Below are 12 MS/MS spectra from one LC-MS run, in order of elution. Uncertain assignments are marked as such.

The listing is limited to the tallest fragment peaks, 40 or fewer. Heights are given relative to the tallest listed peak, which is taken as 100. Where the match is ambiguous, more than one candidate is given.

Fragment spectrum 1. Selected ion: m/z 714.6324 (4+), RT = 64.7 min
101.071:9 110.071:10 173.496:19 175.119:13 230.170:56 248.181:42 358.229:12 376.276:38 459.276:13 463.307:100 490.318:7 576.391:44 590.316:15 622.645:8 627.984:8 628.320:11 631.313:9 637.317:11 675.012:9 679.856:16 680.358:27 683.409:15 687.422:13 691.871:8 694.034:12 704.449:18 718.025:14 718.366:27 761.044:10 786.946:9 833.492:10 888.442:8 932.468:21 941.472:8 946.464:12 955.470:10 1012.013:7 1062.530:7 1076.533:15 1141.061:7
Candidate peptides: {"[TMT6plex]-QTMQVDEH[Carbamidomethyl]ARPQTTLEQLSK[TMT6plex]": 0.70}
Ion assignments:
  463.307 y2
  230.170 cleaved tag
  576.391 y3
  376.276 y1
  680.358 y15 3+
  718.366 b16 3+ M+1
  932.468 b6
  704.449 y4
  1076.533 b16 2+
  590.316 b3
  718.025 b16 3+
  687.422 y4-NH3
  459.276 b2
  358.229 b1
  946.464 b14-H2O 2+
  637.317 b14 3+
  110.071 immonium H
  833.492 y5
  955.470 b14 2+
  675.012 b15 3+
  101.071 immonium Q
  1012.013 b15 2+

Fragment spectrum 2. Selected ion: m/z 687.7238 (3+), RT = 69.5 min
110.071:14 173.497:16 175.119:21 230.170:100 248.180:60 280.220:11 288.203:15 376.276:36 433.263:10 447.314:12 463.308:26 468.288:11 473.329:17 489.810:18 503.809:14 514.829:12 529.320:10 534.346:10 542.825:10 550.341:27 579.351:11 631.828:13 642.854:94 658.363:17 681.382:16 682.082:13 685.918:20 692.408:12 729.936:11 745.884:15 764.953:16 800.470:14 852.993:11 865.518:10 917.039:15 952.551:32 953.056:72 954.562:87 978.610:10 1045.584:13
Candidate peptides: {"[TMT6plex]-K[TMT6plex]LAEQELIETSE[Carbamidomethyl]R": 0.20, "[TMT6plex]-K[TMT6plex]LAEQELIE[Carbamidomethyl]TSER": 0.20}
Positional isomers that this scan does not fully resolve.
Ion assignments, taking the likeliest candidate:
  230.170 cleaved tag
  175.119 y1
  514.829 b5 2+
  579.351 b6 2+

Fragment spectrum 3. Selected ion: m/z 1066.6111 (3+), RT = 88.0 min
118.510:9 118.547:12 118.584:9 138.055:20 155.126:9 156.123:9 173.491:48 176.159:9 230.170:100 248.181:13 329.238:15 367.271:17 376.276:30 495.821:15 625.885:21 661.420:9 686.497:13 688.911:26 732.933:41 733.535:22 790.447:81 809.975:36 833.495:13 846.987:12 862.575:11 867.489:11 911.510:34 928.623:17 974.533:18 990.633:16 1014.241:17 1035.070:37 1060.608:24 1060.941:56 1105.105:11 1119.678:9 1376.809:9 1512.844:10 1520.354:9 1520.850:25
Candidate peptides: {"[TMT6plex]-VK[TMT6plex]LEQH[Carbamidomethyl]VDDLEGSLEQEK[TMT6plex]K[TMT6plex]": 0.75}
Ion assignments:
  230.170 cleaved tag
  790.447 b9 2+
  1060.941 precursor-NH3 3+
  732.933 b8 2+
  809.975 y10 2+
  911.510 b11 2+
  376.276 y1
  688.911 y8 2+
  1060.608 precursor-H2O 3+
  733.535 y2
  625.885 b6 2+
  974.533 y13 2+
  928.623 b4
  367.271 y2 2+
  990.633 y4
  495.821 y4 2+
  329.238 b1
  686.497 b2
  846.987 b10 2+
  862.575 y3
  867.489 y11 2+
  1376.809 y8
  1119.678 y5

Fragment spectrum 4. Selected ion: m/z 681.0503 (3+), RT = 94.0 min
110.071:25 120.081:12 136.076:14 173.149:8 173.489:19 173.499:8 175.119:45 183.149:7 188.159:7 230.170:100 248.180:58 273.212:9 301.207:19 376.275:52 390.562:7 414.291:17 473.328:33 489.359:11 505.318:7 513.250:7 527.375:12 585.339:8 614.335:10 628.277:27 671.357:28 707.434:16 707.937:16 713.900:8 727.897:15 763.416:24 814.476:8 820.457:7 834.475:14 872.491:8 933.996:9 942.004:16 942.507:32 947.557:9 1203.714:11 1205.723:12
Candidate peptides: {"[TMT6plex]-AN[Ammonia-loss]DDLK[TMT6plex]ENIAIVER": 0.75}
Ion assignments:
  230.170 cleaved tag
  175.119 y1
  671.357 b8 2+
  628.277 b4
  763.416 b10 2+
  301.207 b1
  707.937 y10 2+ M+1
  707.434 y10 2+
  727.897 b9 2+
  614.335 b7 2+
  273.212 a1
  814.476 y7
  513.250 b3

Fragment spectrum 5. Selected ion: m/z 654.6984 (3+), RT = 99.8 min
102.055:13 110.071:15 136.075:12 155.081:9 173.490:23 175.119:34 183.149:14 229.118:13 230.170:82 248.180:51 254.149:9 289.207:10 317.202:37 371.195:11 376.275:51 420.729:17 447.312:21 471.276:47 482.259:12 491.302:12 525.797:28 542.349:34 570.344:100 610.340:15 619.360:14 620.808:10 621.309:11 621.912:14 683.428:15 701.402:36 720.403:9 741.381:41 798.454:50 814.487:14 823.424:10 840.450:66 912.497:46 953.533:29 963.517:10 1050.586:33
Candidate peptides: {"[TMT6plex]-SPGVIDNPLVMH[Carbamidomethyl]QLR": 0.70}
Ion assignments:
  570.344 b4
  230.170 cleaved tag
  840.450 y6
  798.454 b6
  471.276 b3
  912.497 b7
  741.381 y5
  317.202 b1
  542.349 a4
  175.119 y1
  1050.586 y8
  953.533 y7
  525.797 y8 2+
  420.729 y6 2+
  610.340 y4
  110.071 immonium H
  683.428 b5
  229.118 ID internal
  482.259 PGVID internal
  371.195 y5 2+
  289.207 a1
  823.424 y6-NH3
  155.081 PG internal
  254.149 PGV internal

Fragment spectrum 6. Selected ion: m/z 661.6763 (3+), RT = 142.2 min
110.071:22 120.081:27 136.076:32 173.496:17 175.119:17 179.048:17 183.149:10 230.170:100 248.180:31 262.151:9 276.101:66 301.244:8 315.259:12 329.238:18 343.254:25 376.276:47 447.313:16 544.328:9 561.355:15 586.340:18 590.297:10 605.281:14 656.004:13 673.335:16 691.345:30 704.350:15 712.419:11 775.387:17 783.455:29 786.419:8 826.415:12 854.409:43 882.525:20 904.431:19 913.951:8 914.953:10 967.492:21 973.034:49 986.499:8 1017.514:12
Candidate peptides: {"[TMT6plex]-LQDAEEAVEAVNAK[TMT6plex] with a calcium ion in place of two protons (+37.947 Da) (unlocalised)": 0.90}
Ion assignments:
  230.170 cleaved tag
  376.276 y1
  343.254 b1
  586.340 b3
  447.313 y2
  561.355 y3
  656.004 precursor-NH3 3+
  315.259 a1
  590.297 y9-H2O 2+
  544.328 y3-NH3
  986.499 b7
  786.419 b5

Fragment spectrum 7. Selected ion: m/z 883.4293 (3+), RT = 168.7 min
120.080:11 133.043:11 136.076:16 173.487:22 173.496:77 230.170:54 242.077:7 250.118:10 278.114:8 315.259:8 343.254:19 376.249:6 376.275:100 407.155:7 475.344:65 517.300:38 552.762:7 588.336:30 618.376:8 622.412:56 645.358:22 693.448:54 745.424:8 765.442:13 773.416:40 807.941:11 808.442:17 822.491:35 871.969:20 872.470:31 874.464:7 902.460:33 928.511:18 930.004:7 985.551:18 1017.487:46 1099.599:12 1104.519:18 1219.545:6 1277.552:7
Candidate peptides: {"[TMT6plex]-LMAGQE[Carboxy]DSNGC[Carbamidomethyl]INYEAFVK[TMT6plex]": 0.75}
Ion assignments:
  376.275 y1
  475.344 y2
  622.412 y3
  230.170 cleaved tag
  693.448 y4
  822.491 y5
  343.254 b1
  985.551 y6
  136.076 immonium Y
  1099.599 y7
  120.080 immonium F
  133.043 immonium C(cam)
  250.118 NY-CO internal
  278.114 NY internal
  315.259 a1
  407.155 NYE internal
  1219.545 b9

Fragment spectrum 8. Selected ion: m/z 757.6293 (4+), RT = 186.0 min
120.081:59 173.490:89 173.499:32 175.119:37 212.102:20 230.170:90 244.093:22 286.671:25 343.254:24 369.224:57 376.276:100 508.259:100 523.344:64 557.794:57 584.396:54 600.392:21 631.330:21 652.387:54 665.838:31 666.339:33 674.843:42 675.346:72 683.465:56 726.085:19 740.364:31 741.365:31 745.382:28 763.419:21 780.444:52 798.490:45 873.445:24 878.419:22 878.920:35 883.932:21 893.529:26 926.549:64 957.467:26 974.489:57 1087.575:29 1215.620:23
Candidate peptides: {"[TMT6plex]-RADGANSNVFSMFEQTQIQEFK[TMT6plex] with a sodium ion in place of a proton (+21.982 Da); the site is not settled": 0.90}
Ion assignments:
  376.276 y1
  508.259 b8 2+
  230.170 cleaved tag
  523.344 y2
  120.081 immonium F
  557.794 b9 2+
  652.387 y3
  780.444 y4
  674.843 b11 2+
  666.339 b11-H2O 2+ M+1
  665.838 b11-H2O 2+
  740.364 b12 2+
  893.529 y5
  957.467 y13 2+
  286.671 b3 2+
  244.093 ADG internal
  763.419 y4-NH3
  631.330 b10 2+
  883.932 y12 2+

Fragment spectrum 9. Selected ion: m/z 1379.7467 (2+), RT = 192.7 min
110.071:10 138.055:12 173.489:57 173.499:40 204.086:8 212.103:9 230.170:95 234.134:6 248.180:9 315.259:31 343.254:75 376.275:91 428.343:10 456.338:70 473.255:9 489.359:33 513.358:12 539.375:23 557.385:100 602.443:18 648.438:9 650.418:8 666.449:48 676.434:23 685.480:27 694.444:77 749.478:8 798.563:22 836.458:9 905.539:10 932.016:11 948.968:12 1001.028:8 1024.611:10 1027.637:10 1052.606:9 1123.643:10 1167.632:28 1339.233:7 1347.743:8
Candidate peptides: {"[TMT6plex]-IITHPNFN[Deamidated]GNTLDNDIM[Oxidation]LIK[TMT6plex]": 0.95}
Ion assignments:
  557.385 b3
  230.170 cleaved tag
  376.275 y1
  694.444 b4
  343.254 b1
  456.338 b2
  666.449 a4
  489.359 y2
  315.259 a1
  1167.632 b8
  685.480 y4-CH4SO
  676.434 b4-H2O
  539.375 b3-H2O
  798.563 y5-CH4SO
  602.443 y3
  948.968 b15 2+
  1027.637 y7-CH4SO
  1024.611 a7
  110.071 immonium H
  905.539 b6
  428.343 a2
  1052.606 b7
  212.103 PN internal
  1347.743 precursor-CH4SO 2+
  749.478 y4

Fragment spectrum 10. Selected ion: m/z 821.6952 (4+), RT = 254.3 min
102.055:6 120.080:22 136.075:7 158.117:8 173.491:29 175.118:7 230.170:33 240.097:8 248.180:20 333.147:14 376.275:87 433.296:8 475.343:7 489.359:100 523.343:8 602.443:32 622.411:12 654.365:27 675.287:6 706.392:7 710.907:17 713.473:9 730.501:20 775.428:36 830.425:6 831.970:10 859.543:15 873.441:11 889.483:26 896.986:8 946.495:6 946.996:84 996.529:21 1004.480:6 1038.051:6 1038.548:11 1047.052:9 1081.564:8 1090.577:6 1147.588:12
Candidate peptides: {"[TMT6plex]-EK[Succinyl]SEFK[TMT6plex]LELDDVTSNMEQIIK[TMT6plex]": 0.50}
Ion assignments:
  489.359 y2
  376.275 y1
  946.996 b11 2+
  775.428 b8 2+
  230.170 cleaved tag
  602.443 y3
  654.365 b6 2+
  889.483 b10 2+
  120.080 immonium F
  996.529 b12 2+
  730.501 y4
  710.907 b7 2+
  859.543 y5
  1147.588 b15 2+
  1038.548 b13-NH3 2+
  831.970 b9 2+
  1047.052 b13 2+
  713.473 y4-NH3
  1081.564 b14-H2O 2+
  1038.051 b13-H2O 2+
  102.055 immonium E
  1090.577 b14 2+

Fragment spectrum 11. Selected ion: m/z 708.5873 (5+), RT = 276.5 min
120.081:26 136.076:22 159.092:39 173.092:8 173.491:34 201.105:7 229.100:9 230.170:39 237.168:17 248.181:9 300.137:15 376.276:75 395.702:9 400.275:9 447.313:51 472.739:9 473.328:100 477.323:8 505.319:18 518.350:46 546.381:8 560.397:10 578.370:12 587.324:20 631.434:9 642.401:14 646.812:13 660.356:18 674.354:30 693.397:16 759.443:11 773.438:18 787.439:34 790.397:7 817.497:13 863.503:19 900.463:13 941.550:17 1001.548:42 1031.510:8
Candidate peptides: {"[TMT6plex]-LEDSLWTGLTDQHIQIPMAITAENLAAK[TMT6plex] as its M+1 isotope": 0.90}
Ion assignments:
  376.276 y1
  447.313 y2
  518.350 y3
  230.170 cleaved tag
  159.092 immonium W
  787.439 b5
  674.354 b4
  587.324 b3
  693.397 y17 3+
  300.137 PMA internal
  759.443 a5
  631.434 y4

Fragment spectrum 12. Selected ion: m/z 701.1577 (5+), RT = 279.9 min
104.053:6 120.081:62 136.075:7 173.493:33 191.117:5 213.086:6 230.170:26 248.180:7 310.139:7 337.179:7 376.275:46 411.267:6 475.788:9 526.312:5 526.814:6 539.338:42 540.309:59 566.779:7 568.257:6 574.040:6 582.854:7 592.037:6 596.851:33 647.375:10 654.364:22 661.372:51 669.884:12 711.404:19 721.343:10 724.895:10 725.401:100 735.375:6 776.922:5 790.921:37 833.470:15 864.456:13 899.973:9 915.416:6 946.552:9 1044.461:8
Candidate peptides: {"[TMT6plex]-FSK[TMT6plex]EEIEQMFAAFPPDVTGNLDYK[TMT6plex] plus a calcium ion in place of two protons (+37.947 Da), site not determined": 0.90}
Ion assignments:
  725.401 b8 2+
  120.081 immonium F
  540.309 b5 2+
  661.372 b7 2+
  376.275 y1
  539.338 y2
  790.921 b9 2+
  596.851 b6 2+
  230.170 cleaved tag
  654.364 y3
  864.456 b10 2+
  475.788 b4 2+
  899.973 b11 2+
  136.075 immonium Y
  411.267 b3 2+
  104.053 immonium M

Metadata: The material is from Sus scrofa domesticus. Recorded for this sample: strain: Large White; material: myocardial tissue. For digestion, trypsin was used. Acquisition details: instrument Orbitrap Fusion, fragmentation HCD.